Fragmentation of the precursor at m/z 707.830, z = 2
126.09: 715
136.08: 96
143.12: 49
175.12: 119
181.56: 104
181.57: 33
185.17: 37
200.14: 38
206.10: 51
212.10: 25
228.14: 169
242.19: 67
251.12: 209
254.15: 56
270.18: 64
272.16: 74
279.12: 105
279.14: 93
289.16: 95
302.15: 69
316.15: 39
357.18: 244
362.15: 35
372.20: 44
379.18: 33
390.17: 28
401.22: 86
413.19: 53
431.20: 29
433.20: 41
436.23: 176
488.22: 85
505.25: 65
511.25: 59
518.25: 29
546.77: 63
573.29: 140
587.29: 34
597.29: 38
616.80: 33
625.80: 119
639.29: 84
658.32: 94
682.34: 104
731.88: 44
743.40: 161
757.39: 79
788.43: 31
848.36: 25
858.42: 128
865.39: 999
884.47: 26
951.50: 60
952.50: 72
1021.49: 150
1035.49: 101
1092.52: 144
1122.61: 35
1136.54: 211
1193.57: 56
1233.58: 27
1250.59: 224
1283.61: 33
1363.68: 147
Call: MFTK(ac)PEYWDR
Posterior probability: 99%
Runners-up: -
Bond coverage: 6 of 9
Protein match: Cell division control protein 73 (CDC73, Q06697)
Protein's organism: Saccharomyces cerevisiae
Neutral mass: 1413.645 Da
Peak assignments: y1 175.12, y4 639.29, y6 865.39, y6 2+ 433.20, y7 1035.49, y7 2+ 518.25, y8 1136.54, y9 1283.61, b2 279.12, y6-NH3 848.36, b3-H2O 362.15, a2 251.12, int(PEY) 390.17, imm(K(ac)-NH3) 126.09, imm(Y) 136.08, imm(K(ac)) 143.12

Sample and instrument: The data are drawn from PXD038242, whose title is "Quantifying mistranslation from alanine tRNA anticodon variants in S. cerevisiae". Source species: Saccharomyces cerevisiae. Sample conditions: material: cells; medium: medium lacking leucine and uracil. The digest was prepared with trypsin. Setup: Orbitrap Eclipse, HCD.